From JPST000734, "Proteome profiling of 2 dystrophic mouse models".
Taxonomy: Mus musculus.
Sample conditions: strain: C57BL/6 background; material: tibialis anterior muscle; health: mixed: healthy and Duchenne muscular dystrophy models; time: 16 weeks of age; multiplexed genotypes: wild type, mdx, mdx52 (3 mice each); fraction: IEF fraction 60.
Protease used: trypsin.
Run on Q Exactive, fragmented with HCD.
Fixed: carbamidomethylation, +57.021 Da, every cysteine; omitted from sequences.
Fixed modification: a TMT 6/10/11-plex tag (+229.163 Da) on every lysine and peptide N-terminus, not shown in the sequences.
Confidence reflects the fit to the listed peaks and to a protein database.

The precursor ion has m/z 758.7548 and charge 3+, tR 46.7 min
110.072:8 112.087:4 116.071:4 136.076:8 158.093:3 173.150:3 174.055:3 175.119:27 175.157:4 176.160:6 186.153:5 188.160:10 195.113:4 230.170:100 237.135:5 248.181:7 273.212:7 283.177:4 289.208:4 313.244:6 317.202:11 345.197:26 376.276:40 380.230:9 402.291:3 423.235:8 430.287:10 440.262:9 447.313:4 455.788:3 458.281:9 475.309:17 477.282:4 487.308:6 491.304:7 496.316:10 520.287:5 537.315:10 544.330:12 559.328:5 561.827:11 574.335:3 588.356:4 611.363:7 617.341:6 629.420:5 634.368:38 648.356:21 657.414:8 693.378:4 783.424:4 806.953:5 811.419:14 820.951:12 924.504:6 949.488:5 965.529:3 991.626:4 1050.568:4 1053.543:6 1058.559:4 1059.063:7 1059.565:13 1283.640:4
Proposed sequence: DLW(+3.99)YLETEKPPPPAR, probability 0.90
Molecular formula: C100[13C]8H166N22[15N]2O29
Precursor mass error: -1.6 ppm
Intensity explained: 61%
Backbone bonds with an ion: 11 of 14
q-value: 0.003
Protein match: Host cell factor 1 (Hcfc1, Q61191)
Location: 355-369
Taxon: Mus musculus
Precursor neutral mass: 2273.243 Da
Order not shown by the fragments: T7-E8, P12-A14
Fragment matches: imm. R-NH3 112.087; imm. Y 136.076; y1-NH3 158.093; y1 175.119; internal PP 195.113; intact tag 230.170; a1 317.202; b1 345.197; y4-NH3 423.235; a2 430.287; y4 440.262; b2 458.281; internal EK 487.308; y7++ 496.316; y5-NH3 520.287; y5 537.315; internal TEK 588.356; y9++ 611.363; y6-NH3 617.341; y6 634.368; b3 648.356; a4 783.424; b4 811.419; b9++ 820.951; b5 924.504; y14++ 965.529; y7 991.626; b14++ 1050.568; b6 1053.543; b8 1283.640